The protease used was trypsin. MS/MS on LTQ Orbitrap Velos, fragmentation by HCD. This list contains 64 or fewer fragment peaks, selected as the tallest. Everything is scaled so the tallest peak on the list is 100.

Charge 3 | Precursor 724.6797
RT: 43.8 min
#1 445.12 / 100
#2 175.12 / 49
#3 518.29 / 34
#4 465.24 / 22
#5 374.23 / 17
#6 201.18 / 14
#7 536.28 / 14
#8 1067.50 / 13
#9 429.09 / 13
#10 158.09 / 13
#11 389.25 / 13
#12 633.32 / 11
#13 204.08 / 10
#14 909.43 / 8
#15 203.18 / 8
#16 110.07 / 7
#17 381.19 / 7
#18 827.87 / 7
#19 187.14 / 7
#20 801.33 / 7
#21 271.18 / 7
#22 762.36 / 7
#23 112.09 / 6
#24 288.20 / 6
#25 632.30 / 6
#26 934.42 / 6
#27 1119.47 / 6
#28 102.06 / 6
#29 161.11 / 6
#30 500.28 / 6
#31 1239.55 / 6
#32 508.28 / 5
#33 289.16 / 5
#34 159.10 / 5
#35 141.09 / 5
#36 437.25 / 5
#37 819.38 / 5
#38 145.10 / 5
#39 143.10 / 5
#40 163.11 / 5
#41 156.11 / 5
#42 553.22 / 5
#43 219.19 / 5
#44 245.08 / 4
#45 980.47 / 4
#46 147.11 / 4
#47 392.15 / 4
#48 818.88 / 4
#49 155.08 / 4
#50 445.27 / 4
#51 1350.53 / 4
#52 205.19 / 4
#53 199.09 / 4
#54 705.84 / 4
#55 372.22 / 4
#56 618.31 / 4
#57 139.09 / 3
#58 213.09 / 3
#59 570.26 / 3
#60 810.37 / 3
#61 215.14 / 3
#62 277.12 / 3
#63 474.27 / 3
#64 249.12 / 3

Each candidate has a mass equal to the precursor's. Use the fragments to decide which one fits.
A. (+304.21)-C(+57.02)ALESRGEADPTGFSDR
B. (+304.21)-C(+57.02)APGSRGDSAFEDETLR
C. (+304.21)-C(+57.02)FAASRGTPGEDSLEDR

B
b and y ions matched: 5 for A, 15 for B and 2 for C.

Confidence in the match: secure, 99%
Peak annotations: 175.12 -> y1+; 288.20 -> y2+; 389.25 -> y3+; 518.29 -> y4+; 762.36 -> y6+; 909.43 -> y7+; 980.47 -> y8+; 1067.50 -> y9+; 1239.55 -> y11+; 818.88 -> y15++; 465.24 -> b1+; 536.28 -> b2+; 632.30 -> b10++; 705.84 -> b11++; 827.87 -> b13++; 158.09 -> y1-NH3+; 271.18 -> y2-NH3+; 372.22 -> y3-NH3+; 500.28 -> y4-H2O+; 810.37 -> y15-NH3++; 934.42 -> b15-NH3++; 437.25 -> a1+; 508.28 -> a2+; 155.08 -> int. PG; 187.14 -> int. TL-CO; 215.14 -> int. TL; 245.08 -> int. ED; 249.12 -> int. FE-CO; 277.12 -> int. FE; 392.15 -> int. FED; 570.26 -> int. PGSRGD; 102.06 -> imm E; 112.09 -> imm R-NH3; 819.38 -> y15++ isotope